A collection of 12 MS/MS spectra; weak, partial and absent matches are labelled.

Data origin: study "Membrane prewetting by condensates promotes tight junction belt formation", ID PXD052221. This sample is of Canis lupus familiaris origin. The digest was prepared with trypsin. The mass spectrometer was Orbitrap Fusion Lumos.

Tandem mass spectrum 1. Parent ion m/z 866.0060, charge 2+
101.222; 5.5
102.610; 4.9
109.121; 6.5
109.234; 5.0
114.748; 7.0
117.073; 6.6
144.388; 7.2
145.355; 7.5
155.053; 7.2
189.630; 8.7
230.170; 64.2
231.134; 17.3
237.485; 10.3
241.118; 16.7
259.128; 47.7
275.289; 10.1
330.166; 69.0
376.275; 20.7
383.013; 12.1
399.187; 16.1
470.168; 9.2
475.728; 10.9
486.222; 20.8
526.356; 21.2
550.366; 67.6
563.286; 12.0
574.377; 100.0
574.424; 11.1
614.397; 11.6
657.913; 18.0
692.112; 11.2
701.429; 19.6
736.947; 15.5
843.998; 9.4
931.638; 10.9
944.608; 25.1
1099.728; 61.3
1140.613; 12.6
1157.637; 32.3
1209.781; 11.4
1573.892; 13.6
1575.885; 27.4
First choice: no confident match

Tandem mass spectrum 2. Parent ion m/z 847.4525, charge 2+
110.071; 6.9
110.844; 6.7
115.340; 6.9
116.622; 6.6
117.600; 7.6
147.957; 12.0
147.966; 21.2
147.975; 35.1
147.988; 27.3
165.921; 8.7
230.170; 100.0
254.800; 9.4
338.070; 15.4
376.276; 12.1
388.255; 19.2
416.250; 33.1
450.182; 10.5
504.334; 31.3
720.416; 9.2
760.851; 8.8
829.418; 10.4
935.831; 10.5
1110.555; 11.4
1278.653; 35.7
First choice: (tmt)-WPAFENTDQK(tmt)
How sure: high
PTMs: a TMT 6/10/11-plex tag on the N-terminus and a TMT 6/10/11-plex tag on K10
Precursor mass error: +1.6 ppm
Explained intensity: 55%
Species: Canis lupus
Labelled peaks:
y1	376.276
y2	504.334
y4	720.416
y7	1110.555
y9	1278.653
b1	416.250
a1	388.255
cleaved tag	230.170

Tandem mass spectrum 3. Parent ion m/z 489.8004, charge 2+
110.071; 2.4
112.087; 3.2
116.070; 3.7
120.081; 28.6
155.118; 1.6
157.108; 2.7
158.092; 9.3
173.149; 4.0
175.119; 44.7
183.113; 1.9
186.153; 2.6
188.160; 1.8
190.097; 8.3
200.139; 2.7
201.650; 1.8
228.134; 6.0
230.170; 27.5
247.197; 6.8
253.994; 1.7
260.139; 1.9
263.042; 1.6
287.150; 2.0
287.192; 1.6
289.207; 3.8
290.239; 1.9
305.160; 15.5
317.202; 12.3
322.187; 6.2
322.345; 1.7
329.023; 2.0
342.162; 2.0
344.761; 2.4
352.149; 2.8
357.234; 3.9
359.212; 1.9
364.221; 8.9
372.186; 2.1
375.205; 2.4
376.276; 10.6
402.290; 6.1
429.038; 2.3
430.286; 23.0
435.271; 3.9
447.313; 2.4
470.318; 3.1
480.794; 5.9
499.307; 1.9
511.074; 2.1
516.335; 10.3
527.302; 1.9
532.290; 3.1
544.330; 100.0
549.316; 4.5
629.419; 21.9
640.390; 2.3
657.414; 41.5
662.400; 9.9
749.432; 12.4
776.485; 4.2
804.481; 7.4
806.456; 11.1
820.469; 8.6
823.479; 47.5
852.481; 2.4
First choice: unassigned

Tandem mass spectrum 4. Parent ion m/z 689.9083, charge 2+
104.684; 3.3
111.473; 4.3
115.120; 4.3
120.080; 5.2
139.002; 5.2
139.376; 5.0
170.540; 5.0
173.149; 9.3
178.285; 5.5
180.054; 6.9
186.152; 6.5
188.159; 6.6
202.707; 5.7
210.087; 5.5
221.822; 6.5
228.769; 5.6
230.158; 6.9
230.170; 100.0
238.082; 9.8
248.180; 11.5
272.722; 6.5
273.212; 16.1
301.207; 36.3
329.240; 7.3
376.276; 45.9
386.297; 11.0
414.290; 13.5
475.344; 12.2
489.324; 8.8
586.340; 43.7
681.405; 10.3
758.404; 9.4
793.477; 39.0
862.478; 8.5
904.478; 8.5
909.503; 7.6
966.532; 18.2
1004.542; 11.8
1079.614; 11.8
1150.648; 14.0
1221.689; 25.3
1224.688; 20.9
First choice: (tmt)-ALGDGNFVK(tmt)
How sure: moderate
Labelled peaks:
y1	376.276
y2	475.344
y5	793.477
b1	301.207
b2	414.290
b4	586.340
b7	904.478
a1	273.212
a2	386.297
F immonium	120.080
cleaved tag	230.170

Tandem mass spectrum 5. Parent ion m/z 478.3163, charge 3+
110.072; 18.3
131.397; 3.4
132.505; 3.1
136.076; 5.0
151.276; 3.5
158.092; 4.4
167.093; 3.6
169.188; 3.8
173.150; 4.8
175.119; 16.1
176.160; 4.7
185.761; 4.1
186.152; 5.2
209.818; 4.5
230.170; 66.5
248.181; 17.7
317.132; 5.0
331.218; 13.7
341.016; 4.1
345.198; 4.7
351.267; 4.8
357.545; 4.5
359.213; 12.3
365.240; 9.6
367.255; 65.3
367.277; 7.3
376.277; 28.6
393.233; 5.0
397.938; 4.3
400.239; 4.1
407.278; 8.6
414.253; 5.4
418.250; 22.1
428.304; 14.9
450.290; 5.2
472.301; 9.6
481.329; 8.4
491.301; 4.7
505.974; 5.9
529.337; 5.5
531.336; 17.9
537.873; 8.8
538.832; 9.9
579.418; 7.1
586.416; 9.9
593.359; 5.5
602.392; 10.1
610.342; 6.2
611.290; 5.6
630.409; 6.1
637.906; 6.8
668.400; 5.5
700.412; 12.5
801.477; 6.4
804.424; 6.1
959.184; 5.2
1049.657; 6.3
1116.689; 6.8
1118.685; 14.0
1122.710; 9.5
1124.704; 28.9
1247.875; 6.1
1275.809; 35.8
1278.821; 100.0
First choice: unidentified

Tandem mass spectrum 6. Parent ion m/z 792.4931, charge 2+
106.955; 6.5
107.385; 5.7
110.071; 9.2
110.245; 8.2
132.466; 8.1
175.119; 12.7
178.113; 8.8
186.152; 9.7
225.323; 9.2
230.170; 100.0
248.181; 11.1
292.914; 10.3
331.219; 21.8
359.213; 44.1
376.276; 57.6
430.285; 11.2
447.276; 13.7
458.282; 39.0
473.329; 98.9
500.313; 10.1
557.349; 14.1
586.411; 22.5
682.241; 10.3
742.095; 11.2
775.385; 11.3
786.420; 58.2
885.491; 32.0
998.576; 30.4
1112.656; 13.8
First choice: (tmt)-EVVNDVILPK(tmt)
How sure: very high
PTMs: a TMT 6/10/11-plex tag on the N-terminus and a TMT 6/10/11-plex tag on K10
Precursor mass error: +1.0 ppm
Explained intensity: 76%
Species: Canis lupus
Labelled peaks:
y1	376.276
y2	473.329
y3	586.411
b1	359.213
b2	458.282
b3	557.349
b5	786.420
b6	885.491
b7	998.576
a1	331.219
a2	430.285
cleaved tag	230.170

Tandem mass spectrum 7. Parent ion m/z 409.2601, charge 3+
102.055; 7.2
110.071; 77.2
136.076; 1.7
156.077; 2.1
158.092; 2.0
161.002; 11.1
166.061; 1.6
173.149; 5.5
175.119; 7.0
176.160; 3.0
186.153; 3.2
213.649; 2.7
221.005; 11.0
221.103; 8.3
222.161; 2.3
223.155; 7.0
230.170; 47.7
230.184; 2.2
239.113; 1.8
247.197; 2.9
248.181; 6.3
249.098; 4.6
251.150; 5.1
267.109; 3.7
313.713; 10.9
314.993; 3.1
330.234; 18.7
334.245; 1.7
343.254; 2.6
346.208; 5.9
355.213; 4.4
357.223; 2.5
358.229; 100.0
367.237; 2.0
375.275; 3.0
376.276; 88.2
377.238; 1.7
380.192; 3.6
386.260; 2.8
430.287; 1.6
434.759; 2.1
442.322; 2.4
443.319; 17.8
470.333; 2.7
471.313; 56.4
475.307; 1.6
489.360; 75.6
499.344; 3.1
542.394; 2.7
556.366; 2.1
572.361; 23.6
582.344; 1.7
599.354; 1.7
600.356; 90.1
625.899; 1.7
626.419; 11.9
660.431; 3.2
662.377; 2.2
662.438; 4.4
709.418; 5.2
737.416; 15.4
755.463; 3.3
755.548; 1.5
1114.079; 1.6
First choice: (tmt)-AGLEHLK(tmt)
How sure: moderate
Labelled peaks:
y1	376.276
y2	489.360
y3	626.419
y3^2	313.713
y4	755.463
b2	358.229
b3	471.313
b4	600.356
b5	737.416
b4-H2O	582.344
a2	330.234
a3	443.319
a4	572.361
a5	709.418
HL-CO internal	223.155
EH-CO internal	239.113
EH-H2O internal	249.098
HL internal	251.150
EH internal	267.109
LEH internal	380.192
E immonium	102.055
H immonium	110.071
cleaved tag	230.170

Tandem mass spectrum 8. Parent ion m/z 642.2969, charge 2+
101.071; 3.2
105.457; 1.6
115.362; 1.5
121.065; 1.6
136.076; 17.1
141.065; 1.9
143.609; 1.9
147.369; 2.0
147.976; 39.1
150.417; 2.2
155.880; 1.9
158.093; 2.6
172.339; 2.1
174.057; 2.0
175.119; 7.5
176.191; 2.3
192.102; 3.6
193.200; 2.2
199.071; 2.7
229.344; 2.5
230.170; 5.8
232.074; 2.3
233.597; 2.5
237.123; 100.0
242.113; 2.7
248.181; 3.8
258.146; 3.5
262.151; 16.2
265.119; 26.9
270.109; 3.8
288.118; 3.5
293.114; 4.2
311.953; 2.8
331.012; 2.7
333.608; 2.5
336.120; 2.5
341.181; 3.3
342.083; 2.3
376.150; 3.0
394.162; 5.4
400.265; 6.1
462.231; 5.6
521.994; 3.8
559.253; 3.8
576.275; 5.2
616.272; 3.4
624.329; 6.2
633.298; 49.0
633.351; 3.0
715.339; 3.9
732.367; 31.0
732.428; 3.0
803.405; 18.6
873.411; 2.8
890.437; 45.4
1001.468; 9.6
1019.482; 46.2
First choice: no reliable match

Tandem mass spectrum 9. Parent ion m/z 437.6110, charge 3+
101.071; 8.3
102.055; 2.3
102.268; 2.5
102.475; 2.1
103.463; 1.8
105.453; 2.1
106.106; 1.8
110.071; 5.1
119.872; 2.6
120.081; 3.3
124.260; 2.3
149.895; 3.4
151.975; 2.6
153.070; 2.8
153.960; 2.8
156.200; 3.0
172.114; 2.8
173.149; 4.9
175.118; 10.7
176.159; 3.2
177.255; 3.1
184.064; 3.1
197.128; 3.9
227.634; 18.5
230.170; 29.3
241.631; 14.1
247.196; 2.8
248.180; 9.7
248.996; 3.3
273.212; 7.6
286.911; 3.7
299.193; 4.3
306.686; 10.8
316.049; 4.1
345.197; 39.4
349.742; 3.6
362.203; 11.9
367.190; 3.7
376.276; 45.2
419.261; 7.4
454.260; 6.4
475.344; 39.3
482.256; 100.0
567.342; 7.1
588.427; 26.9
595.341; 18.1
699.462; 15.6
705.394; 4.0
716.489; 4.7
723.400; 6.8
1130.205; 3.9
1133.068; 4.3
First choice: (tmt)-HDIQIVK(tmt)
How sure: moderate
Labelled peaks:
y1	376.276
y2	475.344
y3	588.427
y4	716.489
b2	482.256
b2^2	241.631
b3	595.341
b4	723.400
b4^2	362.203
y4-NH3	699.462
b4-H2O	705.394
a2	454.260
a3	567.342
Q immonium	101.071
H immonium	110.071
cleaved tag	230.170

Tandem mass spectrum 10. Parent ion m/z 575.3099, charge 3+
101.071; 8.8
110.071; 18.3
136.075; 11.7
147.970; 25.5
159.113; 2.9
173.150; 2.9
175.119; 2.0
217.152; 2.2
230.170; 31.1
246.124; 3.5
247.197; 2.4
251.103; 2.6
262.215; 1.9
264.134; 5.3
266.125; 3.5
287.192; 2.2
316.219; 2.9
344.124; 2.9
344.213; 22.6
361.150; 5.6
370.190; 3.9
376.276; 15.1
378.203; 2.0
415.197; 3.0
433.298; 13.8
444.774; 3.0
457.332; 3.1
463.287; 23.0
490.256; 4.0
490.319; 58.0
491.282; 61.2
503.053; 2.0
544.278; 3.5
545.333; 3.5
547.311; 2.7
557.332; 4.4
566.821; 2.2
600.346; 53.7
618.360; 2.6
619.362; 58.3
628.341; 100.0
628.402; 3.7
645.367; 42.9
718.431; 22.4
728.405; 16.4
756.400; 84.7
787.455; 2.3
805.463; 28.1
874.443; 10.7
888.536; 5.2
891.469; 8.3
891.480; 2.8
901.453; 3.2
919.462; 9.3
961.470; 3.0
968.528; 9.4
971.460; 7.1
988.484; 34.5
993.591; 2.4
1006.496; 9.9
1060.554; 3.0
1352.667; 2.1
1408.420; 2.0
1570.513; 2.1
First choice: no reliable match

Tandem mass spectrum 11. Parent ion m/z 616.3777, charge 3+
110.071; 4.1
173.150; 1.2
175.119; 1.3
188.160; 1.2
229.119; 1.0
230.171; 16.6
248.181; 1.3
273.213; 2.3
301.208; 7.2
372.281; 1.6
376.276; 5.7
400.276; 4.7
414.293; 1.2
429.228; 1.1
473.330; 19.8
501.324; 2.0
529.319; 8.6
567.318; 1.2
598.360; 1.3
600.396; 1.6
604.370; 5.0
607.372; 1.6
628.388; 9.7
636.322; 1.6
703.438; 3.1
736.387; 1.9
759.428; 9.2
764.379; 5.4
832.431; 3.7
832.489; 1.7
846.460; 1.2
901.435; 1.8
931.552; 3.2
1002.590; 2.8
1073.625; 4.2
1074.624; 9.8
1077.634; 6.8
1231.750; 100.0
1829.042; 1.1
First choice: no reliable match

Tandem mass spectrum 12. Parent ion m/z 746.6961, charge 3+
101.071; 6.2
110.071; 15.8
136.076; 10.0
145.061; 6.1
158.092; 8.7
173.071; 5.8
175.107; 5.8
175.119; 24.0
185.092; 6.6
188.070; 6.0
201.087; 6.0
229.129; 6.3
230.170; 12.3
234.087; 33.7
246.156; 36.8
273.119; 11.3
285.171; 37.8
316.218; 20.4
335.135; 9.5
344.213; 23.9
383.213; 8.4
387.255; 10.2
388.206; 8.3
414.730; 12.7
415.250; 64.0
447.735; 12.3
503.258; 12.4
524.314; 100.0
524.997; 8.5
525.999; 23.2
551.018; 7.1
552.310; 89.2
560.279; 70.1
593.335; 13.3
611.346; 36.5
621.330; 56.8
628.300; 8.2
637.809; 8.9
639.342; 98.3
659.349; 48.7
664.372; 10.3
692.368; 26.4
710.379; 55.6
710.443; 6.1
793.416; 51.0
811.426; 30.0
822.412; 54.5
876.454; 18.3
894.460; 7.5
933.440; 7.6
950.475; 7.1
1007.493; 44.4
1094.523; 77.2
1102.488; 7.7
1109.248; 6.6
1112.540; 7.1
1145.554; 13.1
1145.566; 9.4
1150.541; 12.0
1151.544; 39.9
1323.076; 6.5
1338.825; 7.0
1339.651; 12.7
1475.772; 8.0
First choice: none found